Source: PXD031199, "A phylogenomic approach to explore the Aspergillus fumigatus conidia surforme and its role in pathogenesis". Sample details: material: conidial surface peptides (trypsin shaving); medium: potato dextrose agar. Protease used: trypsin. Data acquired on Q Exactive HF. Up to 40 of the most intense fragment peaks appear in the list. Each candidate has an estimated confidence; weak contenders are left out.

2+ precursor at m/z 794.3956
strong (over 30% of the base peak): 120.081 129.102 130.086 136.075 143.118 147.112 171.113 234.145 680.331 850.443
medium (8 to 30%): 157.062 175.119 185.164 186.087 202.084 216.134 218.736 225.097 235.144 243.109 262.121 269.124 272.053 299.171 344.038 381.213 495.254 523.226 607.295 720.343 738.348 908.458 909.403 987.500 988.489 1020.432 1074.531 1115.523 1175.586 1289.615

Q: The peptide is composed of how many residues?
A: A total of 16 residues.

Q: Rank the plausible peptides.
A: GIQGGTSHGLGQNFSK
ID confidence: very strong

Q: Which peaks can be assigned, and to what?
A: 147.11 y1, 234.15 y2, 381.21 y3, 495.25 y4, 680.33 y6, 850.44 y8, 987.50 y9, 1074.53 y10, 1175.59 y11, 1289.62 y13, 171.11 b2, 299.17 b3, 738.35 b8, 908.46 b10, 129.10 y1-H2O, 130.09 y1-NH3, 216.13 y2-H2O, 720.34 b8-H2O, 143.12 a2, 186.09 int QG, 225.10 int SH, 243.11 int QN, 120.08 imm(F)

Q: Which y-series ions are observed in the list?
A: y1, y2, y3, y4, y6, y8, y9, y10, y11 and y13.

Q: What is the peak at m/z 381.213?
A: The annotation at m/z 381.213 is y3, which stands for the last 3 residues (FSK), charge 1+.